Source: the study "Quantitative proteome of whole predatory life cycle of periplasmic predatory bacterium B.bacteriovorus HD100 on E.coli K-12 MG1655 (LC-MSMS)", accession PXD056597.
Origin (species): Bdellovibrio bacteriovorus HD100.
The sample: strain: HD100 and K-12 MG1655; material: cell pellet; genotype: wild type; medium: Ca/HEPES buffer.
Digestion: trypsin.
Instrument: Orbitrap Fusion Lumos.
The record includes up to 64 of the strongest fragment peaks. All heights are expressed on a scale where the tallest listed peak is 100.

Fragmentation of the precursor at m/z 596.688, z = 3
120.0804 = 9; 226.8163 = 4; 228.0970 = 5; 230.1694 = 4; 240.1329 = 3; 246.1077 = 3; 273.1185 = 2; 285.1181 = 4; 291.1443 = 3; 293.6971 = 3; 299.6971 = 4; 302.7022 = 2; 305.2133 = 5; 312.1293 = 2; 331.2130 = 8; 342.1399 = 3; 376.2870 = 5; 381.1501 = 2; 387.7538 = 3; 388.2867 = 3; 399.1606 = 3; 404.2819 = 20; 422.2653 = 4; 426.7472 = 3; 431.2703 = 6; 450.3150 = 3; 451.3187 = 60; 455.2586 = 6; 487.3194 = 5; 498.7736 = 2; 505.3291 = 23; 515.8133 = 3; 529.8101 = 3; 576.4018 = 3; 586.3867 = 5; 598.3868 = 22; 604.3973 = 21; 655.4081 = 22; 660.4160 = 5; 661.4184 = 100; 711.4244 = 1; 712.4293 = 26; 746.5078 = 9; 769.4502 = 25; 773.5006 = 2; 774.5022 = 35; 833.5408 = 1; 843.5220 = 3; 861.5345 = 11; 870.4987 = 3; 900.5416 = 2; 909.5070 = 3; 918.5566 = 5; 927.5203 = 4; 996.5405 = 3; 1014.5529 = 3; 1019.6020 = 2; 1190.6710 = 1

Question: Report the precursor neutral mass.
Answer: First m/z − 1.00728, then × 3: 1787.042 Da.

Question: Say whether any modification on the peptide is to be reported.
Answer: Yes, list a TMTpro tag on the N-terminus and a TMTpro tag on K13.

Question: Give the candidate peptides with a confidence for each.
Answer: (tmtpro)-VTVGISGTGGGFK(tmtpro) 99%

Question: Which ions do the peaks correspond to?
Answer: [(120.0804, "imm(F)"), (228.0970, "SGT-H2O internal"), (246.1077, "SGT internal"), (273.1185, "GTGG internal"), (299.6971, "y2++"), (305.2133, "tag ion"), (376.2870, "a1"), (404.2819, "b1"), (426.7472, "y6-H2O++"), (451.3187, "y1"), (455.2586, "y7-H2O++"), (487.3194, "b2-H2O"), (498.7736, "y8-H2O++"), (505.3291, "b2"), (576.4018, "a3"), (586.3867, "b3-H2O"), (598.3868, "y2"), (604.3973, "b3"), (655.4081, "y3"), (661.4184, "b4"), (712.4293, "y4"), (746.5078, "a5"), (769.4502, "y5"), (774.5022, "b5"), (833.5408, "a6"), (843.5220, "b6-H2O"), (861.5345, "b6"), (870.4987, "y6"), (900.5416, "b7-H2O"), (909.5070, "y7-H2O"), (918.5566, "b7"), (927.5203, "y7"), (996.5405, "y8-H2O"), (1014.5529, "y8"), (1019.6020, "b8"), (1190.6710, "b11")]

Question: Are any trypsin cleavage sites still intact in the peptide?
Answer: None were missed.

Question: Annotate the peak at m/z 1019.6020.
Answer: For m/z 1019.6020, the assignment is b8: the first 8 residues (VTVGISGT), charge 1+.

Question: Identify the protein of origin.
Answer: Phosphate-binding protein (pstS, Q6MMH3), residues 54 to 66.

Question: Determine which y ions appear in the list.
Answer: y1, y2, y3, y4, y5, y6, y7 and y8.